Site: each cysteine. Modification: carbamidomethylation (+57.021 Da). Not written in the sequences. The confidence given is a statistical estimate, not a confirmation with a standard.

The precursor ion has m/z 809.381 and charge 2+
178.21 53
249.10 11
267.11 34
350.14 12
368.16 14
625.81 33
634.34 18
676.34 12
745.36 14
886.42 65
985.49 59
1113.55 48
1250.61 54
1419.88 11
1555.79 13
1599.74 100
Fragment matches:
mz,ion
634.34,y5
886.42,y7
985.49,y8
1113.55,y9
1250.61,y10
625.81,y10 2+
676.34,y11 2+
267.11,b2
368.16,b3
249.10,b2-H2O
350.14,b3-H2O
Assignment: EHTHQVHDMQLSR (very high)
Modified residues: none
Molecular formula: C66H104N24O22S
Monoisotopic mass: 1616.7478 Da
Matched intensity: 65%
Bonds covered: 6 of 12
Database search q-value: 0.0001
Protein: Eukaryotic translation initiation factor 3 subunit I (LOC113494477, A0A7E5VK21)
Protein positions: 187-199
Taxon: Trichoplusia ni
Observed mass: 1616.747 Da
Residues the ladder does not order: E1-H2, H7-D8, M9-R13

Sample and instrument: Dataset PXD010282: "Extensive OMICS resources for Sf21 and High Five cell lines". The study's record names Spodoptera frugiperda and Trichoplusia ni. Sample details: strain: High Five; material: cells; extract: tryptic peptides, high pH reversed-phase prefractionated; method: MaxQuant Andromeda peak list, HCD FTMS. The proteins underwent trypsin digestion. The peak lists were processed by MaxQuant, which moves fragments of known charge to their 1+ m/z.